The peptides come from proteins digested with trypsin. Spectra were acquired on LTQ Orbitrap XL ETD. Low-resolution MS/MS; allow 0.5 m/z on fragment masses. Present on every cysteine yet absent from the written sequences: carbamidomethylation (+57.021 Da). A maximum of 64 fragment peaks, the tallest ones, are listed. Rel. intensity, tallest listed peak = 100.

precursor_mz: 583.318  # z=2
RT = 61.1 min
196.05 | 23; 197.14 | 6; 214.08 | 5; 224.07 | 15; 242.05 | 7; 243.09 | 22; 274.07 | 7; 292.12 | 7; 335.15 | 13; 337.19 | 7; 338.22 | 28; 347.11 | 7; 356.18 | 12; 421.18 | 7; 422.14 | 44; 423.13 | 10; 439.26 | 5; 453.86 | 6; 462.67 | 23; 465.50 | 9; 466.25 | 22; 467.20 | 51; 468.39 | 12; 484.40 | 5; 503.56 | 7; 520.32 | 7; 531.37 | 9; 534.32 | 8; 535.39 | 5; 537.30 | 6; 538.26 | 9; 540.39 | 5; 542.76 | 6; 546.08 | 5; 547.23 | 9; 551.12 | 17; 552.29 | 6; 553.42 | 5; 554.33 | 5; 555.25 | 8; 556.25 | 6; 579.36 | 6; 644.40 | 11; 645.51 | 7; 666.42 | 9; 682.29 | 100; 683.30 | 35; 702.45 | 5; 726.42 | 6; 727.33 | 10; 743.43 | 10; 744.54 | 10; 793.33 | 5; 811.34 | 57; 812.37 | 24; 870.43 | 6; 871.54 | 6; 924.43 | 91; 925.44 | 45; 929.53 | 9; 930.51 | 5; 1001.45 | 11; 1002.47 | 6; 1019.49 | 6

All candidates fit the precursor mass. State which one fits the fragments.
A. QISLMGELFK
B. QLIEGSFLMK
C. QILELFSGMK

Choice C (QILELFSGMK).

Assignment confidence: confident
Fragment matches: a2 (214.08), b2-H2O (224.07), b2 (242.05), y3 (335.15), b3-H2O (337.19), b3-NH3 (338.22), y4 (422.14), y4 isotope (423.13), y8++ (462.67), b4-H2O (466.25), b4-NH3 (467.20), b4-NH3 isotope (468.39), y5-H2O (551.12), b5-H2O (579.36), y6 (682.29), y6 isotope (683.30), b6-H2O (726.42), b6-NH3 (727.33), y7-H2O (793.33), y7 (811.34), y7 isotope (812.37), b8-H2O (870.43), y8 (924.43), y8 isotope (925.44), b9-H2O (1001.45)